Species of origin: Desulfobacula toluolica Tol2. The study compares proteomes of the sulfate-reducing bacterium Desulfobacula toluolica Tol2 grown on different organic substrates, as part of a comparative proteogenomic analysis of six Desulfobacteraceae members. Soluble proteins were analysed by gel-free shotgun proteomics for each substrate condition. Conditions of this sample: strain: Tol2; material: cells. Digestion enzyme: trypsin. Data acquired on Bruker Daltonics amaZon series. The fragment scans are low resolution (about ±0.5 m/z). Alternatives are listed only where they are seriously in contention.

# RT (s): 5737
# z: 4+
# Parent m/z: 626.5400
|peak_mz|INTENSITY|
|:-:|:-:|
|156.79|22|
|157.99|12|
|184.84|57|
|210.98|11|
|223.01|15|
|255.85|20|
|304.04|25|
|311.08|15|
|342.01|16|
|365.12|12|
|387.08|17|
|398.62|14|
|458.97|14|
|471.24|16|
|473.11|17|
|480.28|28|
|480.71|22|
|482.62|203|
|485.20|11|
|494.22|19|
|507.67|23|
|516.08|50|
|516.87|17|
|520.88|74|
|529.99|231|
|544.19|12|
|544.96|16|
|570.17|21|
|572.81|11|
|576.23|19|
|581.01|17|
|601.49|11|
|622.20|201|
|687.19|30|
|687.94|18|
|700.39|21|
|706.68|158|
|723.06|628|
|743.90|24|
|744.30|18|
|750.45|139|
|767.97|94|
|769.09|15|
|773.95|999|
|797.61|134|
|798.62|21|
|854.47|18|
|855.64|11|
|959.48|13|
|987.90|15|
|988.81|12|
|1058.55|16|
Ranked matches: {"LAAMGGHGTYVPFDEIDKAPEER": "very strong"}
PTMs: none
Chemical formula: C110H167N29O36S
Explained intensity: 74%
Bond coverage: 9 of 22
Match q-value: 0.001
Precursor neutral mass: 2502.131 Da
Peak labels: b2 184.84 | b3 255.85 | y2 304.04 | b10 2+ 480.28 | y12 3+ 482.62 | y4 529.99 | precursor-H2O 4+ 622.20 | y18 3+ 687.19 | y12 2+ 723.06 | y20 3+ 750.45 | b15 2+ 773.95 | y22 3+ 797.61